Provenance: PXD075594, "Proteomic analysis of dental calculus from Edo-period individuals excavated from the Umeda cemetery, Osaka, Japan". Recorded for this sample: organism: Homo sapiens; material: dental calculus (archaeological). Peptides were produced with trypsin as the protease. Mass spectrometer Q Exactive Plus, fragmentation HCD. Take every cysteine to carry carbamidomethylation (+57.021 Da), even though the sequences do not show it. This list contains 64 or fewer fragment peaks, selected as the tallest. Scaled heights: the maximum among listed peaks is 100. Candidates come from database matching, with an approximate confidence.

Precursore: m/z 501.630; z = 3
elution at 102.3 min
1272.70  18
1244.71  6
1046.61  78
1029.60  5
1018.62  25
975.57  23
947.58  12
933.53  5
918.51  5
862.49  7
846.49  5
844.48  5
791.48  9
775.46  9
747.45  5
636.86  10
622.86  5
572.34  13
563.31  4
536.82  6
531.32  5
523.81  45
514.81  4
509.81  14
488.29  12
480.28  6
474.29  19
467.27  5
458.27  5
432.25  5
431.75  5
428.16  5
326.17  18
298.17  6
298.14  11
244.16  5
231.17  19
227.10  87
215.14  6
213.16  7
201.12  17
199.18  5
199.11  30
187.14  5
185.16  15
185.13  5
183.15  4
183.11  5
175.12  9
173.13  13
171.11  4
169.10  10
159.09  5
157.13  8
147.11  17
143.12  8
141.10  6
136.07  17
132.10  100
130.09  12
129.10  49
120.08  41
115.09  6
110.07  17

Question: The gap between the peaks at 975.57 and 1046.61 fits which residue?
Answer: A gap of 71.04 fits alanine (A), residue mass 71.04.

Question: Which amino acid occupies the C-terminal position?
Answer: Leucine or isoleucine, written L/I.

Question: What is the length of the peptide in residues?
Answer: The peptide has 13 residues.

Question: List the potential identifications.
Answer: KFMRIVSLAPEVI (prob. 99%)

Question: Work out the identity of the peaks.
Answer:
120.08	imm. F
132.10	y1+
141.10	AP-CO internal
157.13	LA-CO internal
169.10	AP internal
173.13	SL-CO internal
183.11	SL-H2O internal
185.13	LA internal
199.11	PE-CO internal
201.12	SL internal
213.16	y2-H2O+
227.10	PE internal
231.17	y2+
298.14	APE internal
326.17	PEV internal
431.75	b7++
432.25	b7++ 13C
488.29	b8++
514.81	b9-H2O++
523.81	b9++
563.31	b4+
572.34	b10++
636.86	b11++
775.46	b6+
844.48	b7-H2O+
862.49	b7+
947.58	a8+
975.57	b8+
1018.62	a9+
1046.61	b9+
1244.71	a11+
1272.70	b11+

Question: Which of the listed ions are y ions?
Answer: y1 and y2.

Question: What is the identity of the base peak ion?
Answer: For m/z 132.10, the assignment is y1+: the last residue (I), charge 1+.

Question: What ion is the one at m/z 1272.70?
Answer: Assignment for m/z 1272.70: b11+, i.e. the first 11 residues (KFMRIVSLAPE), charge 1+.